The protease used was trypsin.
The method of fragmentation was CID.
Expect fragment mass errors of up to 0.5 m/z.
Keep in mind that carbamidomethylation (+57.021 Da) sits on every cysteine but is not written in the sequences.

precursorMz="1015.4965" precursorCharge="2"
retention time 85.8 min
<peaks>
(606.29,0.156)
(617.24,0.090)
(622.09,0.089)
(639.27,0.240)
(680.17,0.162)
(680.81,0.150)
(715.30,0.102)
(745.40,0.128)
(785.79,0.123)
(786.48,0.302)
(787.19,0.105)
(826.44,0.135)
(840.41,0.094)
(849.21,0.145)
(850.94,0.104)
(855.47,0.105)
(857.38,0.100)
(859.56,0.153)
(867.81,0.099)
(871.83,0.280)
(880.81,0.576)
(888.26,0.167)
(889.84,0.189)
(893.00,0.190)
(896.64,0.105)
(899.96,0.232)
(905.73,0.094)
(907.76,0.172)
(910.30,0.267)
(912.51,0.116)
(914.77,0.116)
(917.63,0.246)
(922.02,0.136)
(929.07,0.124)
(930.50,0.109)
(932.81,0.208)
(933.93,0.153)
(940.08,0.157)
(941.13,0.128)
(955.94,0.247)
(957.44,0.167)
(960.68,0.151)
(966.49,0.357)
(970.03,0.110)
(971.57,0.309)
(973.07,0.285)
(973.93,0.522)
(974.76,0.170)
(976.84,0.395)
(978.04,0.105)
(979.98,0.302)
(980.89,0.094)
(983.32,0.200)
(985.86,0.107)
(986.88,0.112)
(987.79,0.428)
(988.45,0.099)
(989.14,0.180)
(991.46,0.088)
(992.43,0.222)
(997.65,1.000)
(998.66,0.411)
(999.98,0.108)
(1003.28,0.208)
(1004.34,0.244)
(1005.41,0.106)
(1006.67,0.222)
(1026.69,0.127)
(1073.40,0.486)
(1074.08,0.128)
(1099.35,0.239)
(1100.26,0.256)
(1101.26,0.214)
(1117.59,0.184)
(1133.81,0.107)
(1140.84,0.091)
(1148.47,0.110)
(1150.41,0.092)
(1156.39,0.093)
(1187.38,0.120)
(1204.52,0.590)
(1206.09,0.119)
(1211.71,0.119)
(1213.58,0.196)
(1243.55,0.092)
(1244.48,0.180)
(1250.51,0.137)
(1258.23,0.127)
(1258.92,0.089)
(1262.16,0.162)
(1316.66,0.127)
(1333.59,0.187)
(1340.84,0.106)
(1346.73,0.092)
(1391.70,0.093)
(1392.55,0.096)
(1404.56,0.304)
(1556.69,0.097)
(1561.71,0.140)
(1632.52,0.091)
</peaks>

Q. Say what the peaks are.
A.
639.27: y(5)
786.48: y(6) +F
857.38: y(7) +A
1004.34: y(8) +M[+15.9949]
1117.59: y(9) +I
1204.52: y(10) +S
1333.59: y(11) +E
1404.56: y(12) +A
826.44: b(8)
1244.48: b(12)
1391.70: b(13) +F
1006.67: precursor-H2O++
1005.41: y(8) isotope
1392.55: b(13) isotope

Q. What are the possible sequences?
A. VAINDIAESIM[+15.9949]AFNTNYK (prob. 99%)

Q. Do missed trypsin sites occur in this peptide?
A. None present.

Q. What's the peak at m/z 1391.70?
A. m/z 1391.70 = b(13); the first 13 residues (VAINDIAESIMAF), charge 1+.

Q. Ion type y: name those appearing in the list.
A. y5, y6, y7, y8, y9, y10, y11 and y12.